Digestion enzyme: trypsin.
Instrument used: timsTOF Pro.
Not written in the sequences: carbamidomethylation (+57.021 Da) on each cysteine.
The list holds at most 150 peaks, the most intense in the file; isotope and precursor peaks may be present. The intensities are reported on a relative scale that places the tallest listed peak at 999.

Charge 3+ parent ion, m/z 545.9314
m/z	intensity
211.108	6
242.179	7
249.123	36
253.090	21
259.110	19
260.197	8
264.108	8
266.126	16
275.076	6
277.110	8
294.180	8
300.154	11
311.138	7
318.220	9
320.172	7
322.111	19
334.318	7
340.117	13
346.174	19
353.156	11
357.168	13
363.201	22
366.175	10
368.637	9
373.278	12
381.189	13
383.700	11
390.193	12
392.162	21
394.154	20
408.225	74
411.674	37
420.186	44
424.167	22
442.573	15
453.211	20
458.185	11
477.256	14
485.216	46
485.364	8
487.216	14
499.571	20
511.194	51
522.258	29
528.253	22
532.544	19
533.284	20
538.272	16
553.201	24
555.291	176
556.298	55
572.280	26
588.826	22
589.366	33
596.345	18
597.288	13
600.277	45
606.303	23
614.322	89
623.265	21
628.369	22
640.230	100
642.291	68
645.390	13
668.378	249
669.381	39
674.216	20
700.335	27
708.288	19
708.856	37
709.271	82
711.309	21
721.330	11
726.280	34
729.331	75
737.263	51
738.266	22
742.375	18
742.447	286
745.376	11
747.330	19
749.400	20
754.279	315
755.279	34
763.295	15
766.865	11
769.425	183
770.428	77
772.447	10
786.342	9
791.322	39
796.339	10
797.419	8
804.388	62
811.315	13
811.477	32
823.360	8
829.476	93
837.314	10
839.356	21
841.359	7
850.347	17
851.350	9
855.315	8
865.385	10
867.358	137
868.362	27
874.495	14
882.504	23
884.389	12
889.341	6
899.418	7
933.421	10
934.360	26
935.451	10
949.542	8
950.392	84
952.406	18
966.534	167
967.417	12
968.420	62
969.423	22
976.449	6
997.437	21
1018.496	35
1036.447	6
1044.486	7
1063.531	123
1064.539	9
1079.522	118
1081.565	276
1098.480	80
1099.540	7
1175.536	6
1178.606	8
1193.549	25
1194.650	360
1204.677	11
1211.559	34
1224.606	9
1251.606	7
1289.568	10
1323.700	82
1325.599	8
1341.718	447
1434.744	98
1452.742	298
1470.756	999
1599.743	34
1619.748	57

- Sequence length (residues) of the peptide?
  The peptide has 14 residues.

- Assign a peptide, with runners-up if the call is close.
  SNGHDENLTLFNFK [99%]

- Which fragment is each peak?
  y2 +FK = 294.18 | y3 +N = 408.23 | y4 +F = 555.29 | y5 +L = 668.38 | y6 +T = 769.43 | y7 +L = 882.50 | b5 = 511.19 | b6 +E = 640.23 | b7 +N = 754.28 | b8 +L = 867.36 | b9 +T = 968.42 | y4-NH3 = 538.27 | y12-H2O 2+ = 708.86 | b7-NH3 = 737.26 | b7-H2O 2+ = 368.64 | b8-NH3 = 850.35 | b9-H2O = 950.39 | b12-NH3 = 1325.60 | a7 = 726.28 | y4 isotope = 556.30 | y5 isotope = 669.38 | b7-NH3 isotope = 738.27 | b7 isotope = 755.28 | y6 isotope = 770.43 | b8-NH3 isotope = 851.35 | b8 isotope = 868.36 | b9 isotope = 969.42

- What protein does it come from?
  MscS Mechanosensitive ion channel (Fjoh_2049, A5FI89), residues 287 to 300.

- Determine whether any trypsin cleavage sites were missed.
  Zero missed sites.